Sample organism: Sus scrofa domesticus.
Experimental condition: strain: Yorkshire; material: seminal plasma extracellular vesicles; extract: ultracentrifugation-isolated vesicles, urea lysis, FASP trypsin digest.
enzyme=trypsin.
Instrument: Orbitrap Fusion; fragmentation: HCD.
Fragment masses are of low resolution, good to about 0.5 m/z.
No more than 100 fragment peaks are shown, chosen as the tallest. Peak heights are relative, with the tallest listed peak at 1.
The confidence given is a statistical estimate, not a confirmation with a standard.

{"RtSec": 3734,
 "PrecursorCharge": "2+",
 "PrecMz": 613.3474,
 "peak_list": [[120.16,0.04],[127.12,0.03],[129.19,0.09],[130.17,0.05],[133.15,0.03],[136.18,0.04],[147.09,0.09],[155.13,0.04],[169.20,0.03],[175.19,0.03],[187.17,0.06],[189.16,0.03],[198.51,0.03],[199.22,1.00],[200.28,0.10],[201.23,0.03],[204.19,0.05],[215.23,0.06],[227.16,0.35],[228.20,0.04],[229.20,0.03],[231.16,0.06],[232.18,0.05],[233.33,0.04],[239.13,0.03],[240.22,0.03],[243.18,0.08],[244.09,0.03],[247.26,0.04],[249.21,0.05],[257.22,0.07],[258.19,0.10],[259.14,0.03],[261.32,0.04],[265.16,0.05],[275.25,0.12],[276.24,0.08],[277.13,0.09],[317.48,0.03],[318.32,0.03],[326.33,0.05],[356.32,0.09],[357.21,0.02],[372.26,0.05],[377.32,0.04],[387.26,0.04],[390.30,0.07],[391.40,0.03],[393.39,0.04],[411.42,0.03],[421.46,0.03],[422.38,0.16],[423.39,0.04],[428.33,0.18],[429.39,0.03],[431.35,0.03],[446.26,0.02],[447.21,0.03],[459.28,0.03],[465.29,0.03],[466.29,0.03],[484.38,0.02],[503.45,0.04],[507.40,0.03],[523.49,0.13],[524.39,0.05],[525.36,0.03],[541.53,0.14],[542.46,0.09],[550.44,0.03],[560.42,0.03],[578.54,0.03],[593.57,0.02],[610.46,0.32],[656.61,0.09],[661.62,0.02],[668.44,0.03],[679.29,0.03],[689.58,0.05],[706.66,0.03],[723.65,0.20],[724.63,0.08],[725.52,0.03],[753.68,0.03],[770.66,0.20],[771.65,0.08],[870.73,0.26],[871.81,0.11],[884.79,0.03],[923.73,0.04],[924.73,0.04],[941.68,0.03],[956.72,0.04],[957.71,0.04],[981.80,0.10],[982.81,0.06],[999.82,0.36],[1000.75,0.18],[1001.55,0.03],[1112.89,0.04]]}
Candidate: LIEFLSTFQK (firm)
Monoisotopic mass: 1224.6754 Da | Matched intensity: 51% | Bond coverage: 8 of 9
Fragment annotation: {"y1": 147.09, "y2": 275.25, "y3": 422.38, "y4": 523.49, "y5": 610.46, "y6": 723.65, "y7": 870.73, "y8": 999.82, "b2": 227.16, "b3": 356.32, "b4": 503.45, "y1-H2O": 129.19, "y2-NH3": 258.19, "a2": 199.22, "immonium F": 120.16, "b3 M+1": 357.21, "y3 M+1": 423.39, "y4 M+1": 524.39, "y6 M+1": 724.63, "y7 M+1": 871.81, "y8 M+1": 1000.75}